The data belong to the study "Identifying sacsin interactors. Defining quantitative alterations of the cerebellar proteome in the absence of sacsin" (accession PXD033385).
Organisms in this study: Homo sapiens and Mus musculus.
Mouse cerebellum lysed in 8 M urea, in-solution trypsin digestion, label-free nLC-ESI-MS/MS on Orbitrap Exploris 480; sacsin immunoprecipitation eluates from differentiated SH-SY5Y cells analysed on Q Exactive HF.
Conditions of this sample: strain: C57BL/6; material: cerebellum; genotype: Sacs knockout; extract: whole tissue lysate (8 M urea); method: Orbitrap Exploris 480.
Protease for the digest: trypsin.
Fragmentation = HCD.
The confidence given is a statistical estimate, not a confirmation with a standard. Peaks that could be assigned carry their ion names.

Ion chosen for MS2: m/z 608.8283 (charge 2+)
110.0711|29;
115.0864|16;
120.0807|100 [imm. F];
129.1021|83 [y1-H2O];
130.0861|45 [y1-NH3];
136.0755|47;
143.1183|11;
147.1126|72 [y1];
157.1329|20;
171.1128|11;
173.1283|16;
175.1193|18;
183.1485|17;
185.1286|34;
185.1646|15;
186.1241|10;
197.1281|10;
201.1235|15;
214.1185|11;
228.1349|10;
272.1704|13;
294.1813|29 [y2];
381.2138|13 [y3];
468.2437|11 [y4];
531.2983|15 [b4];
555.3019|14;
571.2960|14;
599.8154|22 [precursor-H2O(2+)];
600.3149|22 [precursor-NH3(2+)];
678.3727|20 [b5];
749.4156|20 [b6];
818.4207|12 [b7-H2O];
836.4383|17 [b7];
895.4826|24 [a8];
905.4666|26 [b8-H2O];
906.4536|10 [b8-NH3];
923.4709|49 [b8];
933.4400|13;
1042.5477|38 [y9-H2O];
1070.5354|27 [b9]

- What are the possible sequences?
  RNFLFASSFK 99%